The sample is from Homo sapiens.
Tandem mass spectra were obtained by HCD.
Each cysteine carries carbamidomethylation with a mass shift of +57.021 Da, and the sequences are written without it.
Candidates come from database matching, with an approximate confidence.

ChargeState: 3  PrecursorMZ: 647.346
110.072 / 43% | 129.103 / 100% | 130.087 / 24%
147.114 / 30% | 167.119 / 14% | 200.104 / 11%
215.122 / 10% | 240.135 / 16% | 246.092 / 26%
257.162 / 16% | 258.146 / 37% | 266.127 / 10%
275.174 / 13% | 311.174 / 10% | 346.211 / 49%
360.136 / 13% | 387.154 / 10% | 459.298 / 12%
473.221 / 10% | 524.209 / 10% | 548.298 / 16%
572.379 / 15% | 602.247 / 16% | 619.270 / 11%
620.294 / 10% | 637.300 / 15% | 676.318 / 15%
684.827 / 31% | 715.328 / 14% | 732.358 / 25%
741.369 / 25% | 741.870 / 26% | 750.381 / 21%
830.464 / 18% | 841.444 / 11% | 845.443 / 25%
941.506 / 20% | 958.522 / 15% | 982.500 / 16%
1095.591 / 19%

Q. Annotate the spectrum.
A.
129.103 → y1-H2O
346.211 → y3
110.072 → imm H
258.146 → y2-NH3
684.827 → b11 2+
147.114 → y1
741.870 → b12 2+ M+1
246.092 → MN internal
732.358 → b6
741.369 → b12 2+
845.443 → b7
130.087 → y1-NH3
941.506 → y8-NH3
1095.591 → y9
830.464 → y7
982.500 → b8
257.162 → y2-H2O
548.298 → y9 2+
602.247 → b5-NH3
958.522 → y8
676.318 → b11-NH3 2+
572.379 → y5
715.328 → b6-NH3
275.174 → y2
360.136 → NMN internal
459.298 → y4
619.270 → b5
200.104 → AQ internal
524.209 → HQEE internal
266.127 → HQ internal
473.221 → NMNI internal
387.154 → QEE internal

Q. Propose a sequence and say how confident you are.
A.
- KMNMNILHQEELIAQK 0.99

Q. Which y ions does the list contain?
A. y1, y2, y3, y4, y5, y7, y8 and y9.

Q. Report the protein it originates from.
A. SURP and G-patch domain-containing protein 1 (SUGP1, Q8IWZ8), residues 27 to 42.

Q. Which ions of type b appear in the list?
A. b5, b6, b7, b8, b11 and b12.

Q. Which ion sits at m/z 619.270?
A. Ion b5 is the peak at m/z 619.270: the first 5 residues (KMNMN), charge 1+.